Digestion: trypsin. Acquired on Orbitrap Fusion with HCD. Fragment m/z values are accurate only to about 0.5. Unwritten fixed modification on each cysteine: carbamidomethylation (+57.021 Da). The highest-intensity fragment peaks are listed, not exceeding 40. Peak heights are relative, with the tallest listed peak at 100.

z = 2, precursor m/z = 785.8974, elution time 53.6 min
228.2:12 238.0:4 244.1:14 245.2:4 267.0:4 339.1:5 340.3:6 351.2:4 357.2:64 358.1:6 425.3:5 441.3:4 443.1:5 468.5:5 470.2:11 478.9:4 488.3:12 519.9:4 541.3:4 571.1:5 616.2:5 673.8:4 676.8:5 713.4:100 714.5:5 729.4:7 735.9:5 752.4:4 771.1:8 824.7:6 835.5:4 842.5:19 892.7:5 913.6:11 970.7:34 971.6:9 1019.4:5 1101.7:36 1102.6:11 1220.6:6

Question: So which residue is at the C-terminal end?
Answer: Residue: arginine (R).

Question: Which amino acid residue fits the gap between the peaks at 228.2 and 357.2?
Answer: Observed difference: 129.0. Matching residue: glutamate (E). Residue mass: 129.0.

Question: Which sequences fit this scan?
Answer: INEIMGAEPPGSSLR
How sure: 99%

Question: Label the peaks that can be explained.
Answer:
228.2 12 b2
238.0 4 ?
244.1 14 ?
245.2 4 ?
267.0 4 ?
339.1 5 b3-H2O
340.3 6 b3-NH3
351.2 4 ?
357.2 64 b3
358.1 6 b3 iso1
425.3 5 ?
441.3 4 ?
443.1 5 ?
468.5 5 ?
470.2 11 b4
478.9 4 ?
488.3 12 ?
519.9 4 ?
541.3 4 ?
571.1 5 ?
616.2 5 y6
673.8 4 ?
676.8 5 ?
713.4 100 y7
714.5 5 y7 iso1
729.4 7 b7
735.9 5 ?
752.4 4 ?
771.1 8 ?
824.7 6 ?
835.5 4 ?
842.5 19 y8
892.7 5 ?
913.6 11 y9
970.7 34 y10
971.6 9 y10 iso1
1019.4 5 ?
1101.7 36 y11
1102.6 11 y11 iso1
1220.6 6 ?

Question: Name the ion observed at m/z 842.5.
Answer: The m/z 842.5 peak is y8, meaning the last 8 residues (EPPGSSLR), charge 1+.

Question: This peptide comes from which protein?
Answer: Heme biosynthesis protein HemY (BK022_17615, A0A1S1NY36), residues 14 to 28.